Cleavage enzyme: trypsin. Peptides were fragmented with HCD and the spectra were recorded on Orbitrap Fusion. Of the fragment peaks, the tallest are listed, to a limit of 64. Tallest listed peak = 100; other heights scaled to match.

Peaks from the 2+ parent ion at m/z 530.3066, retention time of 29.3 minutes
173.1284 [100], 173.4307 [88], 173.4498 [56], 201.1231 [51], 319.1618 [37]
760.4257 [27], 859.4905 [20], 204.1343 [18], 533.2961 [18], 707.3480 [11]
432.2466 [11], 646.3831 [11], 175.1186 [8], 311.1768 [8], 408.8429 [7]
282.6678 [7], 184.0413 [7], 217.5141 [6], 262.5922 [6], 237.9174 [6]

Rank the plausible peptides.
SLVNLTIN[+0.9840]GK, confident, 99%

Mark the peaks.
173.1284,a2
201.1231,b2
204.1343,y2
319.1618,y3
432.2466,y4
533.2961,y5
646.3831,y6
760.4257,y7
859.4905,y8

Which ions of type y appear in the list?
y2, y3, y4, y5, y6, y7 and y8.

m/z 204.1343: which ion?
What appears at m/z 204.1343 is y2, namely the last 2 residues (GK), charge 1+.

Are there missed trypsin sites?
None were missed.